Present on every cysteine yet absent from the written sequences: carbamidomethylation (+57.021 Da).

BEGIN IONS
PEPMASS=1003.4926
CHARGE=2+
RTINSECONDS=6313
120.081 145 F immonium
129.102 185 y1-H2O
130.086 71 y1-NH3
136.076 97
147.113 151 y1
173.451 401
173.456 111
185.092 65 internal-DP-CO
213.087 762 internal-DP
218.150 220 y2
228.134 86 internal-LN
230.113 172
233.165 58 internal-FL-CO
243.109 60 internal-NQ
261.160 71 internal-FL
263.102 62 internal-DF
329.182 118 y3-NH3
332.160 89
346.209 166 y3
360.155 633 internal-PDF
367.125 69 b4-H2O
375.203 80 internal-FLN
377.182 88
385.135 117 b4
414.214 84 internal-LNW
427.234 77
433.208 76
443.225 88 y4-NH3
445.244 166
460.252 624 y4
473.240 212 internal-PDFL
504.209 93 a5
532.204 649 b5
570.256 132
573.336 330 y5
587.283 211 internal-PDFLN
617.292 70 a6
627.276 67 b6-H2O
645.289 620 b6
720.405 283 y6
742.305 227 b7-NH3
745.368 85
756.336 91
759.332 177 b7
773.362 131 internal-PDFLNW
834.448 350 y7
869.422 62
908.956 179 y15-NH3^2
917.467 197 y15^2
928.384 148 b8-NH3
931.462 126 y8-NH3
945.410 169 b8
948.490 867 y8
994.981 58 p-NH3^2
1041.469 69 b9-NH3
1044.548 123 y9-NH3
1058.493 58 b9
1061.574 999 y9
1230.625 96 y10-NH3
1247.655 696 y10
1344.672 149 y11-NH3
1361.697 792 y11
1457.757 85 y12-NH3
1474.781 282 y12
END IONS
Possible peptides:
#1 GDPDFLNWLNNFLNQAK, probability 0.99
Mods: none
Elemental formula: C92H132N24O27
Theoretical neutral mass: 2004.9694 Da
Precursor mass error: +0.6 ppm
Protein: Glutamine-binding periplasmic protein (SMUL_0182, A0AA86AJM3)
Protein positions: 227-243
Protein's organism: Sulfurospirillum multivorans
Neutral mass: 2004.971 Da
Residues the ladder does not order: G1-D2, P3-D4

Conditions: Species listed for the study: Sulfurospirillum multivorans and Sulfurospirillum cavolei NBRC 109482. Conditions of this sample: material: cells; extract: crude extract, short SDS gel cleanup. Digest: trypsin. MS instrument: Orbitrap Fusion | fragmentation: HCD.